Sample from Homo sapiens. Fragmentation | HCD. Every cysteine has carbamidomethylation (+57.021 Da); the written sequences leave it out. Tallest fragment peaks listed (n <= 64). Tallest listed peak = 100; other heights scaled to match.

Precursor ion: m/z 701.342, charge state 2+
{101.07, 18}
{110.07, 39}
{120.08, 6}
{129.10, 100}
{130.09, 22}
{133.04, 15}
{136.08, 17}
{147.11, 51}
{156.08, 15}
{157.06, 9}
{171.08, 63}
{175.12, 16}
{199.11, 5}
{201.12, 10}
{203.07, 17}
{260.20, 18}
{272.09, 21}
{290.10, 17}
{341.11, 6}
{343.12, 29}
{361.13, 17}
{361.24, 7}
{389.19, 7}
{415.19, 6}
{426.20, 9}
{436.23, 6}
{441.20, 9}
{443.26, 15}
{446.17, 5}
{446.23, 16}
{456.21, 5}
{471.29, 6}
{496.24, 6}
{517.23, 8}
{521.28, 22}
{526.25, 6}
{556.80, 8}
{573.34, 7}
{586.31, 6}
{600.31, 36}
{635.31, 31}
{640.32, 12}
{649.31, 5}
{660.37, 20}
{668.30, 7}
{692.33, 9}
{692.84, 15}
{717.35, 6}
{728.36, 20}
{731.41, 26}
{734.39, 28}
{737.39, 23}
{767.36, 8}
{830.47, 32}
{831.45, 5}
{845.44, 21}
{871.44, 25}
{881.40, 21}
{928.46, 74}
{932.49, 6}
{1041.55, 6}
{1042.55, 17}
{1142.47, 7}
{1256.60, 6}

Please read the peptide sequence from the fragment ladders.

Given a precursor m/z of 701.342 and a charge of 2+, the neutral mass equals 1400.669 Da.

y ladder, read from the C-terminal end, beginning with water plus a proton (19.018):
y1 147.11: +128.09 = K
y2 260.20: +113.09 = L/I
y3 361.24: +101.04 = T
y4 521.28: +160.04 = C(+57.02)
y5 635.31: +114.03 = N
y6 734.39: +99.08 = V
y7 871.44: +137.05 = H
y8 928.46: +57.02 = G
y9 1041.55: +113.09 = L/I
Delta mass, final y ion to intact peptide (MH+): 360.13 = residues left unassigned

b ions read from the N-terminal end; the starting point is a proton (1.007):
b2 203.07: +202.06 = a gap consistent with A + M, or D + S
b3 290.10: +87.03 = S
b4 361.13: +71.03 = A
b(n) 668.30: +307.17 = residues left unassigned
b(n) 767.36: +99.06 = V
b(n) 881.40: +114.04 = N
b(n) 1142.47: +261.07 = a gap consistent with C(+57.02) + T, or M(+15.99) + N
Gap from the last b ion to MH+ - H2O: 241.20 = a gap consistent with K + L/I

The steps fix [202.06]SALGHVNCTLK, where a mass stands for residues that they leave open. Leu and Ile weigh the same, so both are written L.

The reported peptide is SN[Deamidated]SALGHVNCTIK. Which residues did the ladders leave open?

Gap 202.06 -> SN[Deamidated] (202.059)
The peptide's calculated mass is 1400.672 Da.

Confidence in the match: near certain, 99%
Peak labels: 110.07 [immonium H]; 129.10 [y1-H2O]; 130.09 [y1-NH3]; 133.04 [immonium C(cam)]; 147.11 [y1]; 203.07 [b2]; 260.20 [y2]; 272.09 [b3-H2O]; 290.10 [b3]; 343.12 [b4-H2O]; 361.13 [b4]; 361.24 [y3]; 436.23 [y7++]; 441.20 [b9++]; 456.21 [b5-H2O]; 521.28 [y4]; 556.80 [y10++]; 600.31 [y11++]; 635.31 [y5]; 649.31 [y12-NH3++]; 668.30 [b7]; 692.33 [parent-H2O++]; 692.84 [parent-NH3++]; 717.35 [y6-NH3]; 734.39 [y6]; 767.36 [b8]; 871.44 [y7]; 881.40 [b9]; 928.46 [y8]; 1041.55 [y9]; 1142.47 [b11]